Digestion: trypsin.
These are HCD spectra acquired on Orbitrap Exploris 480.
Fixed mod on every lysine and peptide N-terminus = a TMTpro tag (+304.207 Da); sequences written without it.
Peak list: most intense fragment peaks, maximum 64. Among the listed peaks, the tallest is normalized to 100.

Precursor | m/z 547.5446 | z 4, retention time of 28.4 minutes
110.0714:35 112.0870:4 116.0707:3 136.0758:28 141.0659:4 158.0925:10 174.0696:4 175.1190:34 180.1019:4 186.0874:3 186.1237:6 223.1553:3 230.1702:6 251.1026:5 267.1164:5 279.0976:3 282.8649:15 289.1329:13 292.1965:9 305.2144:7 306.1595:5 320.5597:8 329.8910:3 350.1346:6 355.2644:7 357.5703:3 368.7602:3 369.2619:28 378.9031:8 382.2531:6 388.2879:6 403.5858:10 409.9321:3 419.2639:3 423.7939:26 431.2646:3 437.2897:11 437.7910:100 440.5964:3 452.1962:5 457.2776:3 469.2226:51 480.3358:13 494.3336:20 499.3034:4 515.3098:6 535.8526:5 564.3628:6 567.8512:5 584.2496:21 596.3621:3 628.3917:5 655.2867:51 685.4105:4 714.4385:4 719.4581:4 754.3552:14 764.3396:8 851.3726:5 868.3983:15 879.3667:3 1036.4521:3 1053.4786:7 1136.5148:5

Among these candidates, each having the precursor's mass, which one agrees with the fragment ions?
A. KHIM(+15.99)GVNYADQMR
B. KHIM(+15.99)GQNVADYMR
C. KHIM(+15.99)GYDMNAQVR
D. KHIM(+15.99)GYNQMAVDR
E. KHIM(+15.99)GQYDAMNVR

Pick B, KHIM(+15.99)GQNVADYMR. b and y ions matched: 11 for A, 17 for B, 10 for C, 10 for D and 12 for E.

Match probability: 99%
Interpreted peaks: 110.07 imm. H | 112.09 imm. R-NH3 | 136.08 imm. Y | 158.09 y1-NH3+ | 175.12 y1+ | 186.09 internal GQ | 251.10 internal DY-CO | 279.10 internal DY | 289.13 y2-NH3+ | 292.20 b2+++ | 305.21 whole tag | 306.16 y2+ | 329.89 b3+++ | 350.13 internal ADY | 369.26 b1++ | 378.90 b4+++ | 437.79 b2++ | 440.60 b6+++ | 452.20 y3-NH3+ | 469.22 y3+ | 494.33 b3++ | 567.85 b4++ | 584.25 y4+ | 596.36 b5++ | 655.29 y5+ | 754.36 y6+ | 851.37 y7-NH3+ | 868.40 y7+ | 1036.45 y9-NH3+ | 1053.48 y9+ | 1136.51 y10-CH4SO+